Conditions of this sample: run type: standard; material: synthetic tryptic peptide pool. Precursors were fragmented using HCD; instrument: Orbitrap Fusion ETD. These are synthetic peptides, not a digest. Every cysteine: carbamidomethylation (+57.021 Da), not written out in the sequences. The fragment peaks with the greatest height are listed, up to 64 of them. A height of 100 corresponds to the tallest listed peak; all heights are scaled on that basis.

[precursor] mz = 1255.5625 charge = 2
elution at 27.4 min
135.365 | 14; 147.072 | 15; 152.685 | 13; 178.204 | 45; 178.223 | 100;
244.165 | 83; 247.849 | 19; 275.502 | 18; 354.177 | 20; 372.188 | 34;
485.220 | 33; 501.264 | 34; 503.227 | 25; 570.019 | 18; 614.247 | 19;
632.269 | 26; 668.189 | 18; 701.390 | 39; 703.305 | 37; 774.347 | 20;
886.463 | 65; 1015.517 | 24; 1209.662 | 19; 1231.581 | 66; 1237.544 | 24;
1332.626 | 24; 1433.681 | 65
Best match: AAASAMAEASSETTSEEGQSIQEPK, 99%
Mods: none
Monoisotopic mass: 2509.1126 Da
Mass error: -0.9 ppm
Explained intensity: 62%
Bond coverage: 12 of 24
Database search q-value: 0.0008
Stretches of unproven order: A1-A5, A7-E8, S10-E12, S15-E16, G18-Q19, S20-I21, Q22-E23, P24-K25
Ions assigned: y2 (244.165), b5-H2O (354.177), b5 (372.188), b6-H2O (485.220), y4 (501.264), b6 (503.227), y6 (701.390), b8 (703.305), b9 (774.347), y8 (886.463), y9 (1015.517), y11 (1231.581), y12 (1332.626), y13 (1433.681)